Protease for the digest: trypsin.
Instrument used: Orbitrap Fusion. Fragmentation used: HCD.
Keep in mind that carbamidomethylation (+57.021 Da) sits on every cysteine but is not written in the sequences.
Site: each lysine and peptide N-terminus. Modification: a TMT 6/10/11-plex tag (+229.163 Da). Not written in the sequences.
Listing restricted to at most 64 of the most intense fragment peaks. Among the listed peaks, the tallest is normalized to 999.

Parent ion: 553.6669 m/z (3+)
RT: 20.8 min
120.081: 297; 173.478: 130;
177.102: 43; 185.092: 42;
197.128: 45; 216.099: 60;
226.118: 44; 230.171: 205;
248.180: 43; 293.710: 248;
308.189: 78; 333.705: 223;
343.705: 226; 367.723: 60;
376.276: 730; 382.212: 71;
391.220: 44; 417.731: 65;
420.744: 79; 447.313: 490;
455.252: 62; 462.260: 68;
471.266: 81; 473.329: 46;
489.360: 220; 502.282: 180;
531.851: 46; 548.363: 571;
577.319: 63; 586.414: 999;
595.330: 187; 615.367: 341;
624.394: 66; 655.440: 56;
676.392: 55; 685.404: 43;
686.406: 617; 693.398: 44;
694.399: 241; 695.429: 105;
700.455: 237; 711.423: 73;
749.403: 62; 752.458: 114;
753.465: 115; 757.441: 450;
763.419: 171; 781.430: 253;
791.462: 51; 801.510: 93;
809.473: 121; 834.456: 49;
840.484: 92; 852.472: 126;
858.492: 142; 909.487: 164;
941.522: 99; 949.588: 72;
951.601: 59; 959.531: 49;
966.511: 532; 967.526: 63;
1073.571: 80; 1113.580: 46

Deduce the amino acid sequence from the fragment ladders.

The 3+ precursor at m/z 553.6669 corresponds to a neutral mass of 1657.979 Da.

Starting from water plus a proton (19.018), the y series reads from the C-terminus:
y1 376.276: +357.258 = K(+229.16)
y2 489.360: +113.084 = L/I
y3 586.414: +97.054 = P
y4 700.455: +114.041 = N
y5 801.510: +101.055 = T
Spacing between the final y ion and MH+: 857.48 = unidentified residues

Beginning at a proton (1.007), read the b ions from the N-terminus:
b 502.282: +501.275 = unidentified residues
b 615.367: +113.085 = L/I
b 686.406: +71.039 = A
b 757.441: +71.035 = A
b 858.492: +101.051 = T
b 959.531: +101.039 = T
b 1073.571: +114.040 = N
How far from the last b ion to MH+ minus water? 567.40 = unidentified residues

So far the sequence reads [gap 501.275]LAATTNPLK, with masses in place of the unread parts. Any L could be I.

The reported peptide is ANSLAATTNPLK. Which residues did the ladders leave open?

- [TMT6plex]-ANS: calculated 501.275, observed 501.275
Calculated mass 1657.977 Da; observed 1657.979 Da.

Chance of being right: 99%
Peak assignments:
* 216.099 = int. TN
* 230.171 = whole tag
* 293.710 = y3++
* 376.276 = y1
* 489.360 = y2
* 502.282 = b3
* 586.414 = y3
* 615.367 = b4
* 686.406 = b5
* 700.455 = y4
* 757.441 = b6
* 801.510 = y5
* 840.484 = b7-H2O
* 858.492 = b7
* 941.522 = b8-H2O
* 959.531 = b8
* 1073.571 = b9